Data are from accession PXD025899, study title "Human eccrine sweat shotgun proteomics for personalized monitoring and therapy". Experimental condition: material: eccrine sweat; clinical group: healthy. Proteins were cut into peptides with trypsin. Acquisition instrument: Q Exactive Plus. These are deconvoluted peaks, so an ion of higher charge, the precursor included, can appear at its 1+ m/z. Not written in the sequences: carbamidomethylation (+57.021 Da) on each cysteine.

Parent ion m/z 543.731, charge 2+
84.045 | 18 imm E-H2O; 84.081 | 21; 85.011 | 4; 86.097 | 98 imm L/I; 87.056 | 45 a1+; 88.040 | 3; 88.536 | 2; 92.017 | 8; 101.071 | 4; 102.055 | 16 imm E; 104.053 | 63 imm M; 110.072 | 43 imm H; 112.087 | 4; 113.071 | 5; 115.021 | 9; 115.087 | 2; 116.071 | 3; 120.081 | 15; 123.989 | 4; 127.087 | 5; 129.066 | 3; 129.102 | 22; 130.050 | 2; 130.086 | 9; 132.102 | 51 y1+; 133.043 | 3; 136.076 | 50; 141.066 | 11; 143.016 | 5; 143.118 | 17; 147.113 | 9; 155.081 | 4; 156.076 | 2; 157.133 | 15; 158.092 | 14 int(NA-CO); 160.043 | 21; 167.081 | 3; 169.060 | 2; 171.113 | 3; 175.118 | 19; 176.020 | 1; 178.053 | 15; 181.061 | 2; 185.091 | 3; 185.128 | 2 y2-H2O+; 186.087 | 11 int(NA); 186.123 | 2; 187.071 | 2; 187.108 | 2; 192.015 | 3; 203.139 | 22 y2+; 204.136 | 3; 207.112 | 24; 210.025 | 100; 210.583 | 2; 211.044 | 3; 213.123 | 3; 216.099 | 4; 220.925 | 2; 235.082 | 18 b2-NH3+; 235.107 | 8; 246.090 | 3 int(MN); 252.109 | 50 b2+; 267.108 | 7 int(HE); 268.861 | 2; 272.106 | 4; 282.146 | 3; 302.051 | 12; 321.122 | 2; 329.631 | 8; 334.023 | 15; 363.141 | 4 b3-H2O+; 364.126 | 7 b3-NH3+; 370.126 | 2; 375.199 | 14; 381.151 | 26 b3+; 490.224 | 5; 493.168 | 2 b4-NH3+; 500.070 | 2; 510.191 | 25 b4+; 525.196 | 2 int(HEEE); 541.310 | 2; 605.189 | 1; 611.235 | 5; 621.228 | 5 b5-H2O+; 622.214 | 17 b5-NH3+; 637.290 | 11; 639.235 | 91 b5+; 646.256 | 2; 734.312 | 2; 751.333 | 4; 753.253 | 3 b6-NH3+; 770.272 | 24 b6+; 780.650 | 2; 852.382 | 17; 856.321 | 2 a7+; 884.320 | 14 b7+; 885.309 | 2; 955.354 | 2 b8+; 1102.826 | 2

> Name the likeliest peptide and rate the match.
NHEEEMNAL (secure)

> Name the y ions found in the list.
y1 and y2.

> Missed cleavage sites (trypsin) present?
Zero missed sites.

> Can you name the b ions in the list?
b2, b3, b4, b5, b6, b7 and b8.